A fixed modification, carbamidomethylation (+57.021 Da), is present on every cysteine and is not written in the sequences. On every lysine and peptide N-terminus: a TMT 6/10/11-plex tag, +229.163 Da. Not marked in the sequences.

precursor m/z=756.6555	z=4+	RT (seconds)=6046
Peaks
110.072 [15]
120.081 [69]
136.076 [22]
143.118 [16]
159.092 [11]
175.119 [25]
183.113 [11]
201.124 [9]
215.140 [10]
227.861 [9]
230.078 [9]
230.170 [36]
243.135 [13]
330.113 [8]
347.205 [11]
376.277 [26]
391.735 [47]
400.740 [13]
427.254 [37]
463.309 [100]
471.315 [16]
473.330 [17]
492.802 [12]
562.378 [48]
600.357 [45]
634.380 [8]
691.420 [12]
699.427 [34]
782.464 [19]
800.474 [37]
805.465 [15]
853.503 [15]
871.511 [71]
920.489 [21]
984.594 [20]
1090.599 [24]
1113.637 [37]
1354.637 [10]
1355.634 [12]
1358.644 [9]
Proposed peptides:
1. LGAEVTAIEFMDTIGGVGIDNEVSK	0.99
PTMs: only the fixed ones
Monoisotopic mass: 3022.5938 Da
Intensity explained: 71%
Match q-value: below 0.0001
From protein: Dihydrolipoyl dehydrogenase (Dld, Q9VVL7)
Residues: 231-255
Taxon: Drosophila melanogaster
Observed mass: 3022.593 Da
Order not shown by the fragments: L1-A3, F10-V17, G18-I19
Peak identities: immonium F (120.081); internal VT-18 (183.113); internal VT (201.124); internal TI (215.140); internal DN (230.078); cleaved tag (230.170); internal IE (243.135); y1 (376.277); y2 (463.309); b3 (471.315); y3 (562.378); b4 (600.357); y4 (691.420); b5 (699.427); b6-18 (782.464); b6 (800.474); y5 (805.465); b7-18 (853.503); b7 (871.511); y6 (920.489); b8 (984.594); y8 (1090.599); b9 (1113.637)

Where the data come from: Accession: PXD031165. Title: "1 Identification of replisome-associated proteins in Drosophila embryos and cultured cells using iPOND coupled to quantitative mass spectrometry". Sample: Drosophila melanogaster. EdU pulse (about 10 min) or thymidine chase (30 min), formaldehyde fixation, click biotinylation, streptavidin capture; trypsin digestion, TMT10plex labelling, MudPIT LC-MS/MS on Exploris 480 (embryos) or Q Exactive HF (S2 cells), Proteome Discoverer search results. Sample details: extract: iPOND streptavidin pull-down of EdU-labelled nascent chromatin; multiplexed conditions: EdU pulse and thymidine chase replicates. Enzyme used for proteolysis: trypsin. These are HCD spectra.